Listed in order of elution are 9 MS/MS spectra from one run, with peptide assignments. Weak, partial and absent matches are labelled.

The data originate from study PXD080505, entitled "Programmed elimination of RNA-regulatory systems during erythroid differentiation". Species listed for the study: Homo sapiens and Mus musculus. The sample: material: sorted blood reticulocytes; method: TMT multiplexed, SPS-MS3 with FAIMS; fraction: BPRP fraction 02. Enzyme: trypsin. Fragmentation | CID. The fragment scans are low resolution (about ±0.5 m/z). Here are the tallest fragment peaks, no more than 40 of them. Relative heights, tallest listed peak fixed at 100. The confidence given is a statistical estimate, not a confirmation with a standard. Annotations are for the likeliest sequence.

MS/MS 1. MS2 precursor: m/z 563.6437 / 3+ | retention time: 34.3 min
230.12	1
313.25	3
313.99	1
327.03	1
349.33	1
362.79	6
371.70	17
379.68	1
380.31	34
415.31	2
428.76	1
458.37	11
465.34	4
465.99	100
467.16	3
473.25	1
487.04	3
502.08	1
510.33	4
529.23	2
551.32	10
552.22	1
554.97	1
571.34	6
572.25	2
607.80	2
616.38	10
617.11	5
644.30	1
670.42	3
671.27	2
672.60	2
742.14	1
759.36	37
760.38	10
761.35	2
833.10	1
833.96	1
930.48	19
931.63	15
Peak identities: y(8)++ = 465.99 | b(5) = 759.36 | b(5)++ = 380.31 | y(8) = 930.48 | y(4) = 458.37 | b(5) 13C = 760.38 | b(9)++ = 616.38 | y(5) = 571.34 | b(7)++ = 510.33 | y(6) = 670.42 | y(11)+++ = 487.04 | y(5) 13C = 572.25
Sequence: DDNGK[TMT6plex]PYVLPSVR, 99%
Share of listed intensity explained: 72%
Cleavages seen: 5 of 12
Measured neutral mass: 1687.909 Da

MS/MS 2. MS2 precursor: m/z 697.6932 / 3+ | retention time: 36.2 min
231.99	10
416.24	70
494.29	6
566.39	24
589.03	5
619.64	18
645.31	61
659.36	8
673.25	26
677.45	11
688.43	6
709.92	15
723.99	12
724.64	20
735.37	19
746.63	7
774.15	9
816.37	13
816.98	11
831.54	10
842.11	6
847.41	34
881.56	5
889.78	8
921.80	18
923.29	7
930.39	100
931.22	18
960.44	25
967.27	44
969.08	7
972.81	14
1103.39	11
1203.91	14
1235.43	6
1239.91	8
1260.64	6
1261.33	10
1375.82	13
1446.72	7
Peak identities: b(12)++ = 930.39 | b(3)++ = 416.24 | y(6) = 645.31 | y(8) = 960.44 | b(6)++ = 566.39 | b(10)++ = 816.37 | y(12) = 1375.82 | b(8)++ = 723.99 | y(2) = 231.99 | b(3) = 831.54 | y(7) = 774.15 | b(7)++ = 659.36 | b(8) = 1446.72 | y(11) = 1260.64
Sequence: [TMT6plex]-K[TMT6plex]EDGGWWEGQIN[Deamidated]GR, 98%
Share of listed intensity explained: 51%
Cleavages seen: 7 of 13
Measured neutral mass: 2090.058 Da

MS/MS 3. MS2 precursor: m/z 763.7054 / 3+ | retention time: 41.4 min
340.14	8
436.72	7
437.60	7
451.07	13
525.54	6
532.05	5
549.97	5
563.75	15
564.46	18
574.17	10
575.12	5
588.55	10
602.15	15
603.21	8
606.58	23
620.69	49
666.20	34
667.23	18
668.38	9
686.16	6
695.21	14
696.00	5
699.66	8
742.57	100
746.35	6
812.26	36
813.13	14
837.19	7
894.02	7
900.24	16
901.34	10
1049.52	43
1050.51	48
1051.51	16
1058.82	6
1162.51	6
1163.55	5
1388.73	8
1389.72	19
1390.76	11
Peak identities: b(8)++ = 620.69 | y(9) = 1049.52 | y(14)++ = 812.26 | b(3) = 666.20 | b(3) 13C = 667.23 | b(5) = 900.24 | b(7)++ = 563.75 | y(12)++ = 695.21 | b(5)++ = 451.07 | b(5) 13C = 901.34 | y(12) = 1388.73 | y(9)++ = 525.54 | y(10) = 1162.51 | y(6)-H2O = 746.35 | y(10) 13C = 1163.55
Sequence: [TMT6plex]-C[Carbamidomethyl]M[Oxidation]EPHPEIPSTFNSLQR with an M+1 precursor, 75%
Measured neutral mass: 2288.094 Da (M+1 peak)

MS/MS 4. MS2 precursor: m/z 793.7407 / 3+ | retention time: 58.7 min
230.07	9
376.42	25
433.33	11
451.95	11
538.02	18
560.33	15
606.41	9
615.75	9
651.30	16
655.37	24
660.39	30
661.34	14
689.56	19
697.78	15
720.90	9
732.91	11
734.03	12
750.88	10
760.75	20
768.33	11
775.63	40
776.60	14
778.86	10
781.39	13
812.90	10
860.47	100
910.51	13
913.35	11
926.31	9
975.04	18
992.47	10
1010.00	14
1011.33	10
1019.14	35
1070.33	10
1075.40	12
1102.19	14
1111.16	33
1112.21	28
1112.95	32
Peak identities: none
Sequence: not identified
Measured neutral mass: 2378.200 Da

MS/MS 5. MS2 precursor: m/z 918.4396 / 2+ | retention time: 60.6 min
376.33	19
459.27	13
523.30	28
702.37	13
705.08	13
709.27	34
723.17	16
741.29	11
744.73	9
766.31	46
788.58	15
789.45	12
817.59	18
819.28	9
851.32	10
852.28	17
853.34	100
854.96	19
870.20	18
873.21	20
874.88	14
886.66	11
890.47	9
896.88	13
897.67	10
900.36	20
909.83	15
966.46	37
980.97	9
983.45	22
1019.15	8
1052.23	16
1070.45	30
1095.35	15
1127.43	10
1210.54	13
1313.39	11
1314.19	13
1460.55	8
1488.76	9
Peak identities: y(5) = 853.34 | y(4) = 766.31 | y(6) = 966.46 | y(3) = 709.27 | b(9) = 1070.45 | y(2) = 523.30 | b(8) = 983.45 | y(1) = 376.33 | b(7) = 870.20 | b(7)-H2O = 852.28 | b(6)-H2O = 723.17 | y(11)++ = 788.58 | y(7) = 1095.35 | y(8) = 1210.54 | b(6) = 741.29 | b(11) = 1313.39 | b(10) = 1127.43 | y(10) = 1488.76 | y(10)++ = 744.73 | b(12) = 1460.55
Sequence: FLSDYDELSGWM[Oxidation]K[TMT6plex], 99%
Share of listed intensity explained: 64%
Cleavages seen: 10 of 12
Measured neutral mass: 1834.865 Da

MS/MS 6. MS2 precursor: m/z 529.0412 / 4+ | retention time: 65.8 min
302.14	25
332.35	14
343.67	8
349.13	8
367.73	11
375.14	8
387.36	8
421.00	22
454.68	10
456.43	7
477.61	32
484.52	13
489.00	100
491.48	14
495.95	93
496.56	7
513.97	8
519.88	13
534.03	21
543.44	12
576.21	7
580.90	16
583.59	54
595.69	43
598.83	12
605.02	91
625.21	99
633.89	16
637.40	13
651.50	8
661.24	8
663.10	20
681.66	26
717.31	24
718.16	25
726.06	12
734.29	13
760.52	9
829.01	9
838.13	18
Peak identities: b(14)+++ = 605.02 | b(8)++ = 583.59 | b(6)++ = 477.61 | y(3) = 302.14 | b(7)++ = 534.03 | y(6) = 663.10 | b(13)++ = 838.13 | b(9)++ = 633.89 | y(11)++ = 580.90 | y(6)++ = 332.35 | y(7) = 734.29 | y(12)++ or b(15)+++ = 637.40 | b(11)++ = 726.06 | b(3) = 543.44 | y(7)++ = 367.73 | b(12)-H2O++ = 760.52 | b(2) = 456.43 | y(5) = 576.21
Sequence: [TMT6plex]-LLSHC[Carbamidomethyl]LLVTLASHHPAD, 99%
Share of listed intensity explained: 41%
Cleavages seen: 11 of 16
Measured neutral mass: 2112.136 Da

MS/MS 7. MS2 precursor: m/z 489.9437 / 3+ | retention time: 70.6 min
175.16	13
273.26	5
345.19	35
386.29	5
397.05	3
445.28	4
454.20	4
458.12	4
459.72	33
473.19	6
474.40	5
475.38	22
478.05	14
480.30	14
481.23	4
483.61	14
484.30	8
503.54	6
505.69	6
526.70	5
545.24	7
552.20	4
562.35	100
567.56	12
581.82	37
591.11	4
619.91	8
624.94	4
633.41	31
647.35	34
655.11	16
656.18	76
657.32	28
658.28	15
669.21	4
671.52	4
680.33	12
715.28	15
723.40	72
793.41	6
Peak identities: none
Sequence: no reliable match
Measured neutral mass: 1466.809 Da

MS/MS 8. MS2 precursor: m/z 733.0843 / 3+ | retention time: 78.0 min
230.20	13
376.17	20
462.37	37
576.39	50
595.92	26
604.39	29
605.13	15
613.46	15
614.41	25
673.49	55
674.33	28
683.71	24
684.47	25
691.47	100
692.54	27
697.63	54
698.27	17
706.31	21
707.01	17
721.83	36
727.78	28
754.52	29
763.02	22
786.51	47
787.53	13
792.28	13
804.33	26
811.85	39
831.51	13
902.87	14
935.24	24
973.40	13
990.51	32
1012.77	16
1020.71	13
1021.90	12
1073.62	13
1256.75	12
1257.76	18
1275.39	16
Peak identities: y(4) = 673.49 | b(11)-H2O++ = 697.63 | y(3) = 576.39 | y(5) = 786.51 | b(13)++ = 811.85 | y(6)++ = 462.37 | b(7) = 990.51 | y(9)++ = 604.39 | y(4) 13C = 674.33 | b(4) = 614.41 | y(15)++ = 935.24 | b(12)++ = 763.02 | b(11)++ = 706.31 | y(1) = 376.17 | y(5) 13C = 787.53 | y(12)++ = 792.28
Sequence: [TMT6plex]-VITAFNDGLNHLD[Dehydrated]SLK[TMT6plex], 80%
Measured neutral mass: 2196.231 Da

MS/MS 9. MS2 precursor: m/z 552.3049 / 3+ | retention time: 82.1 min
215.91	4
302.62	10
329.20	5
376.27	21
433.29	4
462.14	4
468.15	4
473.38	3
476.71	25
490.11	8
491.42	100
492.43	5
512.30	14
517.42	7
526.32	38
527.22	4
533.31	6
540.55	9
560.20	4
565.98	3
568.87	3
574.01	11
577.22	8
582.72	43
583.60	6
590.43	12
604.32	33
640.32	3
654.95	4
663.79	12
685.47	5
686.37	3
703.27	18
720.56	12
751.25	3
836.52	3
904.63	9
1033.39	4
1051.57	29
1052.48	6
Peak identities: y(2) = 491.42 | b(10)++ = 582.72 | b(9)++ = 526.32 | y(3) = 604.32 | b(9) = 1051.57 | y(6)++ = 476.71 | y(1) = 376.27 | b(6) = 703.27 | y(10)++ = 720.56 | y(9)++ = 663.79 | b(5) or y(8)++ = 590.43 | b(10)-H2O++ = 574.01 | y(3)++ = 302.62 | b(8) = 904.63 | b(9)-H2O++ = 517.42 | y(7)++ = 533.31 | b(9) 13C = 1052.48 | b(3) = 329.20 | y(2) 13C = 492.43 | b(6)-H2O = 685.47 | y(5)++ = 433.29 | y(9)-H2O++ = 654.95 | y(2)-H2O = 473.38 | b(11)++ = 640.32
Sequence: NTLFNLSNFLDK[TMT6plex], 99%
Share of listed intensity explained: 83%
Cleavages seen: 9 of 11
Measured neutral mass: 1653.893 Da